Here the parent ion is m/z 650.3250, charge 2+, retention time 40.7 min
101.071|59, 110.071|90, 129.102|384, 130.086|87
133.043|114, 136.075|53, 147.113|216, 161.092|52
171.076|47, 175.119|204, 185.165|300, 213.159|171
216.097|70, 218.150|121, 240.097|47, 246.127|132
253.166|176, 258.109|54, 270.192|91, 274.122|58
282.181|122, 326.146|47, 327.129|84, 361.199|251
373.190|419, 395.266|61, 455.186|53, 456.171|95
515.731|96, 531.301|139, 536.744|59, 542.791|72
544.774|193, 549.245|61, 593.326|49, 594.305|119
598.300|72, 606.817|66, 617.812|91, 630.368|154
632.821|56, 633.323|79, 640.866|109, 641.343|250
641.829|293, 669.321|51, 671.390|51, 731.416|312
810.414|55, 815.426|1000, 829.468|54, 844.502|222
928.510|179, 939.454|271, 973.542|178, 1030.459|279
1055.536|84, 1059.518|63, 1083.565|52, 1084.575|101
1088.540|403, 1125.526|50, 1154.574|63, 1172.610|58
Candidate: LRPGQEEEWR (prob. 90%)
Theoretical neutral mass: 1298.6367 Da; Precursor mass error: -1.0 ppm; Intensity explained: 17%; Bond coverage: 4 of 9; Residues whose order the peaks leave open: L1-R2, P3-E7
Explained peaks: y1 at 175.12, y2 at 361.20, y8 at 1030.46, y8(2+) at 515.73, b2 at 270.19, b7 at 810.41, b8 at 939.45, b9 at 1125.53, b2-17 at 253.17, immonium Q at 101.07
Probably co-isolated: IVC[Carbamidomethyl]IPQDKEAK [z=2] - y1 at 147.11, b2 at 213.16, y2 at 218.15, b3 at 373.19, y7 at 815.43, y8 at 928.51, y9 at 1088.54

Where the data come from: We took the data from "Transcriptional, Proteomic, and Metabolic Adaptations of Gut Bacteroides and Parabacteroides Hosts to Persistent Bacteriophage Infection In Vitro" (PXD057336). Proteolysis was carried out with trypsin. Instrument and fragmentation method: Orbitrap Exploris 480, HCD.